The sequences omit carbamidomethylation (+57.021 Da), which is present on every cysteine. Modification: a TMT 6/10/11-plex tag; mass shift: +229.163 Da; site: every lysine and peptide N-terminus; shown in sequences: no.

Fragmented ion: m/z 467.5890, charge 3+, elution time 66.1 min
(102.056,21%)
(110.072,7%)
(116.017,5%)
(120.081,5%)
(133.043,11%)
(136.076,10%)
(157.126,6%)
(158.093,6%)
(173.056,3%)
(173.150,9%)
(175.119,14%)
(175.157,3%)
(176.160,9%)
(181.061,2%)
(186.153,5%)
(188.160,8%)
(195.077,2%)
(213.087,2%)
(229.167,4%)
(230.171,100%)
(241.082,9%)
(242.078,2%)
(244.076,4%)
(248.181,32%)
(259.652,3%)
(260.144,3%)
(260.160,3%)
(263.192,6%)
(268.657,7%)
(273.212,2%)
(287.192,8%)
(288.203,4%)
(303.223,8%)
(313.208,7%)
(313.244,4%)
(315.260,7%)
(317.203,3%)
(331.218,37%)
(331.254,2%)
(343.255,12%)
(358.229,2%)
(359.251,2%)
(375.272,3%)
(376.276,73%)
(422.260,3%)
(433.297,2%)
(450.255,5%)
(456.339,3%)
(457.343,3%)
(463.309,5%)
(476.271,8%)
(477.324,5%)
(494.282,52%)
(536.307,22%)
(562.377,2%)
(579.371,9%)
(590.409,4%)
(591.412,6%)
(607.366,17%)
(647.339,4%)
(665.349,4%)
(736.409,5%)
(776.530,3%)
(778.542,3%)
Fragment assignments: 230.171 (cleaved tag), 376.276 (y1), 494.282 (b2), 331.218 (b1), 536.307 (y2), 102.056 (imm E), 607.366 (b3), 133.043 (imm C(cam)), 136.076 (imm Y), 579.371 (a3), 476.271 (b2-H2O), 303.223 (a1), 268.657 (y2++), 736.409 (b4), 647.339 (y3-H2O), 665.349 (y3), 260.144 (y2-NH3++), 359.251 (y1-NH3)
First choice: TYIEECK
Chance of being right: 99%
Modifications: only the fixed ones
Chemical formula: C56[13C]8H103N11[15N]2O19S
Calculated mass: 1399.7423 Da
Mass error: +2.0 ppm
Share of listed intensity explained: 62%
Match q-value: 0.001
Precursor neutral mass: 1399.745 Da

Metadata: The sample was taken from Emiliania huxleyi. Digestion: trypsin. The peptide ions were fragmented by HCD; the mass spectrometer was Q Exactive HF.